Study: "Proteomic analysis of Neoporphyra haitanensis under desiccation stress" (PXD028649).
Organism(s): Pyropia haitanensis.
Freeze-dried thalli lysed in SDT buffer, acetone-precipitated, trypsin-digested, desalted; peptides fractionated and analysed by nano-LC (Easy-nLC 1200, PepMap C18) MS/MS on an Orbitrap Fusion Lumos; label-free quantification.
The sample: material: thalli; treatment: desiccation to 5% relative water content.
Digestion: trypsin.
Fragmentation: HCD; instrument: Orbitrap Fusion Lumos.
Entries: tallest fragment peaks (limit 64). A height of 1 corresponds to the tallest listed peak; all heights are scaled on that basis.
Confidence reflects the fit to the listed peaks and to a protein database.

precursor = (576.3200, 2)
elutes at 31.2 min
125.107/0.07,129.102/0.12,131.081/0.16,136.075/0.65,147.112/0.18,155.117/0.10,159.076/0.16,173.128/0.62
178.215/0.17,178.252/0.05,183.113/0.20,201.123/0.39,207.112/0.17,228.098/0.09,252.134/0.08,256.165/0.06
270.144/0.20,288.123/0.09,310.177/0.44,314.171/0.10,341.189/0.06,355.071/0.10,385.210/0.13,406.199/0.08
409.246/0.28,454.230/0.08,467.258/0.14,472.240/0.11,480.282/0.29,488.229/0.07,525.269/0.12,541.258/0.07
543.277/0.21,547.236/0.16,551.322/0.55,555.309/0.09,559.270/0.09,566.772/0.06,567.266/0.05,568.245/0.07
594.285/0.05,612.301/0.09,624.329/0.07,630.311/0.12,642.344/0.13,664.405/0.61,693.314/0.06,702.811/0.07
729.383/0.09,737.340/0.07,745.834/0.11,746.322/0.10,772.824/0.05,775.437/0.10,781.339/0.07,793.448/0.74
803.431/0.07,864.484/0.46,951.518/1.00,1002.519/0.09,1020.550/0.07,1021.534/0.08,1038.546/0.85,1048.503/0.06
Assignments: y(1) 147.112, y(2) 310.177, y(3) 409.246, y(4) 480.282, y(5) 551.322, y(6) 664.405, y(7) 793.448, y(8) 864.484, y(9) 951.518, y(10) 1038.546, b(2) 201.123, y(1)-H2O 129.102, y(7)-H2O 775.437, y(9)-H2O++ 467.258, b(2)-H2O 183.113, b(3)-H2O 270.144, a(2) 173.128, internal SA-CO 131.081, internal SA 159.076, internal LAA 256.165, internal AEL 314.171, internal AELA 385.210, immonium Y 136.075
Candidate: LSSAELAAVYK
Confidence in the match: 99%
Modifications: none | Calculated monoisotopic mass: 1150.6234 Da | Error: +1.8 ppm | Matched intensity: 70% | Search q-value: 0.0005 | Observed mass: 1150.625 Da